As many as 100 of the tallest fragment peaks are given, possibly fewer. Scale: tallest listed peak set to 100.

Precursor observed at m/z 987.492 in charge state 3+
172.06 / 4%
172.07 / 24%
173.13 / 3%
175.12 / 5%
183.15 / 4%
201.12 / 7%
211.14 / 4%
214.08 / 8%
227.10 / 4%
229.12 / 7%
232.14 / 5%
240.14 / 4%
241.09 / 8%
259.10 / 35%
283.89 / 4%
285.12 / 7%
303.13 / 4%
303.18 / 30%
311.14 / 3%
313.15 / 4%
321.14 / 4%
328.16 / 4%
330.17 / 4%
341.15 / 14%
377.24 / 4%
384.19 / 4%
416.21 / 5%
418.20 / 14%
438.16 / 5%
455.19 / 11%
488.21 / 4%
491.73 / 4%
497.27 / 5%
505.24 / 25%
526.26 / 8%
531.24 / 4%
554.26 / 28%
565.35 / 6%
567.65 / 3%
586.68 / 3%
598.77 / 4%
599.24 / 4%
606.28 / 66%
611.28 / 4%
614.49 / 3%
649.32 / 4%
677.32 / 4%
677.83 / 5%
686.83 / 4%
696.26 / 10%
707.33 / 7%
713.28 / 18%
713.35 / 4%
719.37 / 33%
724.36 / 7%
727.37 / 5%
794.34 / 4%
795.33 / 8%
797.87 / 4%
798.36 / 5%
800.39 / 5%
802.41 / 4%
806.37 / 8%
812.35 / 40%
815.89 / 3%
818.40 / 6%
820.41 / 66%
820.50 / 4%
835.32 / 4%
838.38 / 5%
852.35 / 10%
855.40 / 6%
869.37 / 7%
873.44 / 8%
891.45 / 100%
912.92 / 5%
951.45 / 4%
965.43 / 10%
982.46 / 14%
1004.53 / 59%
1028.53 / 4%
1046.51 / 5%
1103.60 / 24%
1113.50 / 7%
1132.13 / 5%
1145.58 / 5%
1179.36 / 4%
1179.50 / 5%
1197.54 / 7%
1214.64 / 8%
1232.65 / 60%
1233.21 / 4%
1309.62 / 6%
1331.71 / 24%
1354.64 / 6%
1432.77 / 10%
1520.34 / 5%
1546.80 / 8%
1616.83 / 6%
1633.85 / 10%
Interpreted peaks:
173.13  internal-LS-CO
175.12  y1
201.12  internal-LS
227.10  internal-PE
229.12  internal-VE
232.14  y2
241.09  b2-H2O
259.10  b2
285.12  internal-SNT-H2O
303.13  internal-SNT
303.18  y3
328.16  a3
330.17  internal-TVE
341.15  internal-NPE
416.21  internal-TLSN
418.20  y4
455.19  internal-NPEN
488.21  y5-NH3
505.24  y5
554.26  internal-PENNV
599.24  b5
606.28  y6
611.28  internal-PENNVG
696.26  b6-NH3
713.28  b6
719.37  y7
794.34  b7-H2O
795.33  b7-NH3
802.41  y8-H2O
812.35  b7
820.41  y8
852.35  b8-NH3
869.37  b8
873.44  y9-H2O
891.45  y9
965.43  b9-NH3
982.46  b9
1004.53  y10
1103.60  y11
1113.50  b10
1214.64  y12-H2O
1232.65  y12
1309.62  b12-H2O
1331.71  y13
1432.77  y14
1546.80  y15
1633.85  y16
Best hit: [Carbamidomethyl]-SNPENNVGLMTLSNTVEVLATLTSDAGR
Est. probability: 65%
Observed mass: 2959.454 Da

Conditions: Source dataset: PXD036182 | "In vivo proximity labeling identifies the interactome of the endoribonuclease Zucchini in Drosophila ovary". The sample is from Drosophila melanogaster. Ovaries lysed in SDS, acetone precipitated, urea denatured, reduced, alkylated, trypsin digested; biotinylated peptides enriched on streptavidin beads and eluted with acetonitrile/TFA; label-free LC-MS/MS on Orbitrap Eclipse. Sample details: material: ovary; genotype: transgenic Zucchini-TurboID; treatment: bait: Zucchini-TurboID; extract: streptavidin-enriched biotinylated peptides. Enzyme: trypsin. MS2 spectra: HCD, acquired on Orbitrap Eclipse.